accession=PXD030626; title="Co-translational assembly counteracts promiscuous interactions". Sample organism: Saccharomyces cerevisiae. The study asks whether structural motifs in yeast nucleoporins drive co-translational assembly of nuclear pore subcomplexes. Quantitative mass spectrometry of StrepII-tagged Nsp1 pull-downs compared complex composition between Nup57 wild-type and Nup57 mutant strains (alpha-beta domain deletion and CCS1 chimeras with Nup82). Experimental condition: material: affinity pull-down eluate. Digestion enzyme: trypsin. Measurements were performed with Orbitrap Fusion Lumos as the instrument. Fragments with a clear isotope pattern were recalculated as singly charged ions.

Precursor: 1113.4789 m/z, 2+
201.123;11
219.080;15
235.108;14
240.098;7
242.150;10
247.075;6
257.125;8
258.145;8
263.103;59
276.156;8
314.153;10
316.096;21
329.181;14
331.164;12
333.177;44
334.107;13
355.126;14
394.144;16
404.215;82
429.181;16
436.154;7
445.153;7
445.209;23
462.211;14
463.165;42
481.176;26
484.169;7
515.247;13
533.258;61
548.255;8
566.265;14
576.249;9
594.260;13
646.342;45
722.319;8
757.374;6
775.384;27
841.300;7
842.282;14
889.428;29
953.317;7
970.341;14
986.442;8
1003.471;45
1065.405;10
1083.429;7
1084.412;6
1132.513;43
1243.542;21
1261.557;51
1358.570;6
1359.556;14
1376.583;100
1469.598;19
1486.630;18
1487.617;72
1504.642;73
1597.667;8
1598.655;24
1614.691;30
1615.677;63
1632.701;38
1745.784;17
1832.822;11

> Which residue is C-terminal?
Lysine [K].

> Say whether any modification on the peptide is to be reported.
Nope.

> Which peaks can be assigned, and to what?
y2 +EK 276.156
y3 +G 333.177
y4 +A 404.215
y5 +E 533.258
y6 +L 646.342
y7 +E 775.384
y8 +N 889.428
y9 +N 1003.471
y10 +E 1132.513
y11 +E 1261.557
y12 +D 1376.583
y13 +Q 1504.642
y14 +Q 1632.701
y15 +L 1745.784
y16 +S 1832.822
b2 +FD 263.103
b3 +M 394.144
b4 +S 481.176
b5 +L 594.260
b6 +Q 722.319
y2-H2O 258.145
y5-H2O 515.247
y7-H2O 757.374
y9-NH3 986.442
y11-H2O 1243.542
y12-H2O 1358.570
y12-NH3 1359.556
y13-H2O 1486.630
y13-NH3 1487.617
y14-H2O 1614.691
y14-NH3 1615.677
b4-H2O 463.165
b5-H2O 576.249
a2 235.108
a5 566.265
int(SL) 201.123
int(MS) 219.080
int(LQ) 242.150
int(DM) 247.075
int(QQ) 257.125
int(DMS-H2O) 316.096
int(SLQ) 329.181
int(DMS) 334.107

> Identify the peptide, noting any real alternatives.
FDMSLQQDEENNELEAGEK [secure]

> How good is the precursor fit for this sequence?
The computed m/z is 1113.4788; the error is therefore +0.1 ppm.